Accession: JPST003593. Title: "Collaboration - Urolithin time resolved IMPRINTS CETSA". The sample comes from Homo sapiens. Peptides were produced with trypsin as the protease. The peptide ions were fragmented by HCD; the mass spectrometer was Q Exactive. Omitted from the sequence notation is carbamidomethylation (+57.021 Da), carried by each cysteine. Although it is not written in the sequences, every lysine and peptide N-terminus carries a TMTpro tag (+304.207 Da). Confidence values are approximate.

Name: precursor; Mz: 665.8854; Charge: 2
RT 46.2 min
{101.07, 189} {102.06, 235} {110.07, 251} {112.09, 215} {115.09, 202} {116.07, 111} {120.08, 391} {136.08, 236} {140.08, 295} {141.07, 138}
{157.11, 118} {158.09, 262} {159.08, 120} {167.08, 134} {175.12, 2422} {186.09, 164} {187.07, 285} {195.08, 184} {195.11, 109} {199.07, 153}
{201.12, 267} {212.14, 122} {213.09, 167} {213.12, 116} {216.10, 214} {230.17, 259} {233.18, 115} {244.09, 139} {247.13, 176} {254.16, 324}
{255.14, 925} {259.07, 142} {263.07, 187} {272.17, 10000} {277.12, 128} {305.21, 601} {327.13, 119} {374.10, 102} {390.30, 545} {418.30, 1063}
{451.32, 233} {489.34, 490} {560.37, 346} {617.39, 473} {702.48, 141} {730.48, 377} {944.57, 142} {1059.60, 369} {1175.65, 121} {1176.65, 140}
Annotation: 175.12 -> y1, 272.17 -> y2, 418.30 -> b1, 489.34 -> b2, 560.37 -> b3, 617.39 -> b4, 730.48 -> b5, 944.57 -> b7, 1059.60 -> b8, 157.11 -> y1-H2O, 158.09 -> y1-NH3, 254.16 -> y2-H2O, 255.14 -> y2-NH3, 390.30 -> a1, 702.48 -> a5, 213.09 -> DP internal, 112.09 -> Imm-R-NH3, 305.21 -> tag ion
Best match: IAAGLVDDPR
P(correct): 99%
Calculated mass: 1329.7577 Da | Mass error: -1.1 ppm | Explained intensity: 77% | Backbone bonds with an ion: 8 of 9 | Protein: Heat shock protein 75 kDa, mitochondrial (TRAP1, Q12931) | Residues: 678-687 | Taxon: Homo sapiens | Stretches of unproven order: V6-D7